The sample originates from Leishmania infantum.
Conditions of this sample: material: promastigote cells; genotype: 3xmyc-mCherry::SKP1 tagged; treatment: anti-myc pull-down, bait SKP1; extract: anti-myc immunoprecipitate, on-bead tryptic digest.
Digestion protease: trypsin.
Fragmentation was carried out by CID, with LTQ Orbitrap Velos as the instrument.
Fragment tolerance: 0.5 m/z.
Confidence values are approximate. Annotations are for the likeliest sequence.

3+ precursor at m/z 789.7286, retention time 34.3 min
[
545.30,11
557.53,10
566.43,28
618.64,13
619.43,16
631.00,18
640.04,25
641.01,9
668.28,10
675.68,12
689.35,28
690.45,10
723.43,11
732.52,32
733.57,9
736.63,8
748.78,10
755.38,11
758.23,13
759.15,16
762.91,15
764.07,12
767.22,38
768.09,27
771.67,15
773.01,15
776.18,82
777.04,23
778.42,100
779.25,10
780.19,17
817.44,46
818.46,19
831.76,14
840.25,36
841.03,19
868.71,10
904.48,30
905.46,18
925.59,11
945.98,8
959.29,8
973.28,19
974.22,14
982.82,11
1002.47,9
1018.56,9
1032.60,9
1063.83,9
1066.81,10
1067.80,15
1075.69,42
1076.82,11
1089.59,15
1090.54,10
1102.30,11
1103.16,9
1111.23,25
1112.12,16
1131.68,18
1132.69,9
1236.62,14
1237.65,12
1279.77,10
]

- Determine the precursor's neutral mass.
  2366.164 Da, found by subtracting 1.00728 from the m/z and multiplying the difference by 3.

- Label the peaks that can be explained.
  545.30 = b(4) or y(11)^2+ | 566.43 = b(9)^2+ | 640.04 = b(10)^2+ | 675.68 = y(13)^2+ | 689.35 = y(6) | 690.45 = y(6) M+1 | 732.52 = b(12)^2+ | 767.22 = b(13)-H2O^2+ | 776.18 = b(13)^2+ | 817.44 = y(8) | 818.46 = y(8) M+1 | 840.25 = b(15)^2+ | 868.71 = b(16)^2+ | 904.48 = y(9) | 905.46 = y(9) M+1 | 925.59 = b(17)^2+ | 982.82 = b(18)^2+ | 1018.56 = b(8) | 1032.60 = y(10) | 1063.83 = y(19)^2+ | 1075.69 = b(19)^2+ | 1089.59 = y(11) | 1090.54 = y(11) M+1 | 1111.23 = b(20)^2+ or y(20)-H2O^2+ | 1131.68 = b(9) | 1132.69 = b(9) M+1 | 1236.62 = y(12) | 1237.65 = y(12) M+1

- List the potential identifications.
  QLFRPDNFIFGQSGAGNNWAK
Estimated confidence: 0.99

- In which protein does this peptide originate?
  Tubulin beta chain (LINF_080017700, A0A6L0WTB9), residues 83 to 103 (not unique: other genes encoding it, 5).

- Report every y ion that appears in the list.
  y6, y8, y9, y10, y11, y12, y13 and y19.